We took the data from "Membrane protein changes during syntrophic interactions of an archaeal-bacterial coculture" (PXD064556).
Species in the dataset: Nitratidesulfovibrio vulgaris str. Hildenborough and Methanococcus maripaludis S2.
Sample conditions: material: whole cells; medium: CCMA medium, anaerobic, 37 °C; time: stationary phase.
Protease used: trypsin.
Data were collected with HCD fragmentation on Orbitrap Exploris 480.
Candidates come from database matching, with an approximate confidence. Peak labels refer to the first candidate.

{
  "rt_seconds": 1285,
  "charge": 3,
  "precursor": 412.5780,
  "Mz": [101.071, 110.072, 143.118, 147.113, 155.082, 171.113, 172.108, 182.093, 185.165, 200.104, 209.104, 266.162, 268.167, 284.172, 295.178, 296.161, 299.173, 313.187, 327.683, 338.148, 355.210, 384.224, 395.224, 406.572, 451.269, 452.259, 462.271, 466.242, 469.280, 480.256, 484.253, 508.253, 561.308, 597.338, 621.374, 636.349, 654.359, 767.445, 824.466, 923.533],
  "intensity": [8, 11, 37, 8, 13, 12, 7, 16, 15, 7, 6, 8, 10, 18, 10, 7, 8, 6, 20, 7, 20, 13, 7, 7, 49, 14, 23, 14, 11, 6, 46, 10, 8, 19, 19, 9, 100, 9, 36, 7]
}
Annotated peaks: 147.113: y1 +K | 284.172: y2 +H | 355.210: y3 +A | 484.253: y4 +E | 597.338: y5 +L | 299.173: y5^2+ | 654.359: y6 +G | 327.683: y6^2+ | 767.445: y7 +L | 384.224: y7^2+ | 824.466: y8 +G | 923.533: y9 +V | 462.271: y9^2+ | 200.104: b2 +QA | 313.187: b3 +I | 469.280: b5 +VG | 266.162: y2-H2O | 466.242: y4-H2O | 636.349: y6-H2O | 182.093: b2-H2O | 295.178: b3-H2O | 296.161: b3-NH3 | 451.269: b5-H2O | 621.374: b7-H2O | 101.071: a1 | 172.108: a2 | 406.572: precursor-H2O^3+ | 143.118: internal GL-CO | 171.113: internal GL | 209.104: internal AH | 338.148: internal EAH | 110.072: imm H
Sequence: QAIVGLGLEAHK (99%)
Molecular formula: C55H94N16O16
Calculated mass: 1234.7034 Da
Mass error: +7.1 ppm
Bonds covered: 10 of 11
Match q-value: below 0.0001
From protein: Pyruvate ferredoxin oxidoreductase, beta subunit (porB, Q72BR4)
Taxon: Nitratidesulfovibrio vulgaris
Order not fixed by the main ion series: Q1-A2